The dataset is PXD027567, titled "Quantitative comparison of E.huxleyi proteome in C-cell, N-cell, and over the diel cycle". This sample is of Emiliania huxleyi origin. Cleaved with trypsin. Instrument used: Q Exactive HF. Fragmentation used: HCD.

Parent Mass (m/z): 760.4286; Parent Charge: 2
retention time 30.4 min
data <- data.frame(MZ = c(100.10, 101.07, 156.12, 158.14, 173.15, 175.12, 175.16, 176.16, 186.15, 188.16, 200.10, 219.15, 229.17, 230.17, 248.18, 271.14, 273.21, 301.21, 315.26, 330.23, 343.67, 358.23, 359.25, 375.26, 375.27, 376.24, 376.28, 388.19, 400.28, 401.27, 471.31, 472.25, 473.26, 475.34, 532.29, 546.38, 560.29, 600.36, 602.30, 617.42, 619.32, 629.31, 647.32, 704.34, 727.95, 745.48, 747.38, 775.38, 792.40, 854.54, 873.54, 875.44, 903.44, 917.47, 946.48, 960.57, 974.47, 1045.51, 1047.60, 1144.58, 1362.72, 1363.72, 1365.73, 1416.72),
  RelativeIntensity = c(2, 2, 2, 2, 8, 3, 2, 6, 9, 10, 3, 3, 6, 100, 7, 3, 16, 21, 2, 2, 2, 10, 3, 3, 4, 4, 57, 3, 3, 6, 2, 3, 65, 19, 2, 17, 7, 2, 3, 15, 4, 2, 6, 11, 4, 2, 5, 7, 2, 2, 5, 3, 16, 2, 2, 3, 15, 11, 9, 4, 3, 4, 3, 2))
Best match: [+229.1629]-AGDSSGAQAAVK[+229.1629]
Conf.: near certain, 99%
Theoretical neutral mass: 1518.8408 Da
Cleavages seen: 11 of 11
Protein's organism: Emiliania huxleyi
Order not fixed by the main ion series: none
Assignments:
376.28 y1
475.34 y2
546.38 y3
617.42 y4
745.48 y5
873.54 y7
960.57 y8
1047.60 y9
301.21 b1
358.23 b2
473.26 b3
560.29 b4
647.32 b5
704.34 b6
775.38 b7
903.44 b8
974.47 b9
1045.51 b10
1144.58 b11
359.25 y1-NH3
629.31 b5-H2O
273.21 a1
330.23 a2
532.29 a4
619.32 a5
747.38 a7
875.44 a8
946.48 a9
200.10 internal-AQ
271.14 internal-AQA
101.07 immonium Q
230.17 tag ion